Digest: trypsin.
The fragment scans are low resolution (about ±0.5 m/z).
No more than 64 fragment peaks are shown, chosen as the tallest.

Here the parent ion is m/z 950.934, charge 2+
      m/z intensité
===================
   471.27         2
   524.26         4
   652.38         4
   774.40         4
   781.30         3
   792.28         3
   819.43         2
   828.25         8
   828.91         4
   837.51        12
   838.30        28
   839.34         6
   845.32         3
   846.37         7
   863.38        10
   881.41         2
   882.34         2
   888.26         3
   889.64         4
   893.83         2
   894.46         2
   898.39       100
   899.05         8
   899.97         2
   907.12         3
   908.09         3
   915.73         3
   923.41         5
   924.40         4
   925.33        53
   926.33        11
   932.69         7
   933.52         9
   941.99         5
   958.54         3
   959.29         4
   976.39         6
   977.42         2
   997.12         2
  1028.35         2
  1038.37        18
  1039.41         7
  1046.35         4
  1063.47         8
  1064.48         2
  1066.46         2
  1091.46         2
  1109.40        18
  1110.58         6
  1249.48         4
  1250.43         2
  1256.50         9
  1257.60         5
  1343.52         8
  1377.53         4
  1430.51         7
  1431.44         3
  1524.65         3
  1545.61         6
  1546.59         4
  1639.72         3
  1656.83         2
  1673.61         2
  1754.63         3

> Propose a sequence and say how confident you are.
1) NLQDSSFALSGEQFDDK [0.99]

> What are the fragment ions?
ion	m/z
y8	925.33
y7	838.30
y10	1109.40
y9	1038.37
y15 2+	837.51
y8 isotope	926.33
b8	863.38
y11	1256.50
y12	1343.52
b10	1063.47
y9 isotope	1039.41
y13	1430.51
b8-NH3	846.37
y10 isotope	1110.58
y14	1545.61
b9	976.39
y7 isotope	839.34
y11 isotope	1257.60
prec-H2O 2+	941.99
y4	524.26
b10-NH3	1046.35
b12	1249.48
b13	1377.53
y14 isotope	1546.59
b9-NH3	959.29
b7-H2O	774.40
b7	792.28
b15	1639.72
b14	1524.65
b8-H2O	845.32
y13 isotope	1431.44
y6	781.30
b16	1754.63
y16 2+	893.83
y15	1673.61
y10-H2O	1091.46
b12 isotope	1250.43
b9 isotope	977.42
b10 isotope	1064.48
b4	471.27